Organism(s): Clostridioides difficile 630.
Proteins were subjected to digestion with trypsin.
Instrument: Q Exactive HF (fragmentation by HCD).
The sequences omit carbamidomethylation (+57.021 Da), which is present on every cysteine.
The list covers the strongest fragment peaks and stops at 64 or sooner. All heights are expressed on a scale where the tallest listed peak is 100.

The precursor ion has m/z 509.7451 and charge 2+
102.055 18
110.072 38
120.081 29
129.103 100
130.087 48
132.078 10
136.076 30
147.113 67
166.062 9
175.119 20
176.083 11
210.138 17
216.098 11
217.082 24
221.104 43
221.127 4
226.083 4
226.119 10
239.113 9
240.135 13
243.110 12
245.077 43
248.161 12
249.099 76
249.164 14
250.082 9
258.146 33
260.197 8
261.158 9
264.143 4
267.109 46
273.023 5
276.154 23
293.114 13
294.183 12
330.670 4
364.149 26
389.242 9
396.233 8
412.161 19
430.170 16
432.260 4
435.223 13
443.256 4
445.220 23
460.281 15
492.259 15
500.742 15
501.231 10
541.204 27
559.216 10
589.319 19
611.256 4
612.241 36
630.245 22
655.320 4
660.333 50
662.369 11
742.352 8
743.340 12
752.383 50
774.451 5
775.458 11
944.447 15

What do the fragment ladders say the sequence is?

Charge 2+ and m/z 509.7451 put the neutral mass of the precursor at 1017.476 Da.

For the y series, read from the C-terminus and start from water plus a proton (19.018):
y1 147.113: +128.095 = K
y2 276.154: +129.041 = E
y3 389.242: +113.088 = L/I
y4 460.281: +71.039 = A
y5 589.319: +129.038 = E
y6 752.383: +163.064 = Y
From the end of the y ladder to the whole peptide (MH+): 266.10 = a gap that may be E + H (this step gives no order)

The b series goes from the N-terminus, and its starting value is a proton (1.007):
b2 267.109: +266.102 = a gap that may be E + H (this step gives no order)
b3 430.170: +163.061 = Y
b4 559.216: +129.046 = E
b5 630.245: +71.029 = A
b6 743.340: +113.095 = L/I
From the end of the b ladder to the whole peptide (MH+, less water): 257.13 = a gap that may be A + W, or E + K, or R + T (this step gives no order)

Putting the steps together: {266.102}YEALEK. This is not a full sequence. L is written for L/I.

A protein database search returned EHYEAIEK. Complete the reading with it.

Gap 266.102 -> EH (266.102)
The whole peptide comes to 1017.477 Da, against 1017.476 measured.

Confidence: 99%
Ions assigned: 129.103 -> y(1)-H2O, 249.099 -> b(2)-H2O, 147.113 -> y(1), 752.383 -> y(6), 130.087 -> y(1)-NH3, 267.109 -> b(2), 110.072 -> imm. H, 612.241 -> b(5)-H2O, 258.146 -> y(2)-H2O, 136.076 -> imm. Y, 541.204 -> b(4)-H2O, 364.149 -> YEA internal, 276.154 -> y(2), 445.220 -> y(7)++, 630.245 -> b(5), 589.319 -> y(5), 412.161 -> b(3)-H2O, 102.055 -> a(1), 430.170 -> b(3), 500.742 -> parent-H2O++, 460.281 -> y(4), 293.114 -> YE internal, 743.340 -> b(6), 501.231 -> parent-NH3++, 559.216 -> b(4), 239.113 -> a(2), 389.242 -> y(3), 443.256 -> y(4)-NH3